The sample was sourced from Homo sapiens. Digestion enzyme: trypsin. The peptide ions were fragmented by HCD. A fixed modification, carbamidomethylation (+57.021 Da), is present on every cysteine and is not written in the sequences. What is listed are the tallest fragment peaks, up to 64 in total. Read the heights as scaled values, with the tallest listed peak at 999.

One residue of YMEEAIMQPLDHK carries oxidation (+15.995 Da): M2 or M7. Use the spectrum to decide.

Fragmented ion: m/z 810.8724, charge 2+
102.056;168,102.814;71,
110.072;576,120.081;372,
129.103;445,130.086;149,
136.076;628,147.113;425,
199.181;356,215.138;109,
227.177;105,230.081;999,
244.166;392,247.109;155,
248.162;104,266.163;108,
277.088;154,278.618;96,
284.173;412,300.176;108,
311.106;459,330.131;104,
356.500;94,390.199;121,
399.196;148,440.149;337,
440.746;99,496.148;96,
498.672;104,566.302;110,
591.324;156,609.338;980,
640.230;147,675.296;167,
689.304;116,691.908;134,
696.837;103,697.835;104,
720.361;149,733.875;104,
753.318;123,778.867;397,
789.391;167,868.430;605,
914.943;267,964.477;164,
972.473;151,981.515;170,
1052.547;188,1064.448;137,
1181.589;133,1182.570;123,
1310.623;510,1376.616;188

M2 fits b2 at 311.106, y7 at 868.430 and y11 at 1310.623; the alternative, M7, fails to. The modification sits at M2, so the peptide is YM(ox)EEAIMQPLDHK.

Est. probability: 0.99
Assigned peaks:
102.056,immonium E
110.072,immonium H
129.103,y1-H2O
130.086,y1-NH3
136.076,immonium Y
147.113,y1
247.109,b2-CH4SO
266.163,y2-H2O
277.088,M(ox)E internal
284.173,y2
311.106,b2
330.131,EEA internal
399.196,y3
440.149,b3
591.324,y5-H2O
609.338,y5
640.230,b5
720.361,y6-NH3
753.318,b6
868.430,y7
964.477,y8-NH3
981.515,y8
1052.547,y9
1181.589,y10
1310.623,y11